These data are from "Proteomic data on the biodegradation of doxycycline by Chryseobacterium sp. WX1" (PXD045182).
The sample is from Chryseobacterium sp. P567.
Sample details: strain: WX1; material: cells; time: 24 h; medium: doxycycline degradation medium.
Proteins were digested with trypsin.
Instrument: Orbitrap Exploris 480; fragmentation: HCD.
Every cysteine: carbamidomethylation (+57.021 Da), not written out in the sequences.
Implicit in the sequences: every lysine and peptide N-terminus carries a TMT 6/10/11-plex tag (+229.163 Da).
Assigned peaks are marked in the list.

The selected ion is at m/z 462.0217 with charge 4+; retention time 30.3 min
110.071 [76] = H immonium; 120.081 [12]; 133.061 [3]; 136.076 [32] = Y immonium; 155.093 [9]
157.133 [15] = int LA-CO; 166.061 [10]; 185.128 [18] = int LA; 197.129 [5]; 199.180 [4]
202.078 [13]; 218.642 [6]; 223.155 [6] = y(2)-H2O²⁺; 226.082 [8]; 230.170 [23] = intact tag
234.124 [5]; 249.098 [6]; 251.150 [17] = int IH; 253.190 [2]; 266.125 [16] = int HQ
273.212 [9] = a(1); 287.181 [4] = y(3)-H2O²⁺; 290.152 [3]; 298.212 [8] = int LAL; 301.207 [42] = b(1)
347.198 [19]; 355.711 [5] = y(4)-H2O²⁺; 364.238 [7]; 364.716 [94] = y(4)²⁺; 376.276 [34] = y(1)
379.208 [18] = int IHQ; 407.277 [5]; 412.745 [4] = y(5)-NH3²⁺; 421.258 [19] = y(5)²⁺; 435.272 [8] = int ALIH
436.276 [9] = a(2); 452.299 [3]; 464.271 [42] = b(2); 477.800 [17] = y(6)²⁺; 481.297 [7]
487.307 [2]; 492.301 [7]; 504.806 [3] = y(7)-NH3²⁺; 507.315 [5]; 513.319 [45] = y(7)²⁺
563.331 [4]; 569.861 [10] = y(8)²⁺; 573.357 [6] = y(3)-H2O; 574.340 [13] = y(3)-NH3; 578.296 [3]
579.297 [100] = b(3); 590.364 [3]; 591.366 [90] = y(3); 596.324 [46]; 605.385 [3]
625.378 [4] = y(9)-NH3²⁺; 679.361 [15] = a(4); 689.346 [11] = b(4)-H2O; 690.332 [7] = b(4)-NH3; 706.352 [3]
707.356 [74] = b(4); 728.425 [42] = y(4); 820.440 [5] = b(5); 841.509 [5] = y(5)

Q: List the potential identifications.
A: AYDQLALIHQSK - 0.99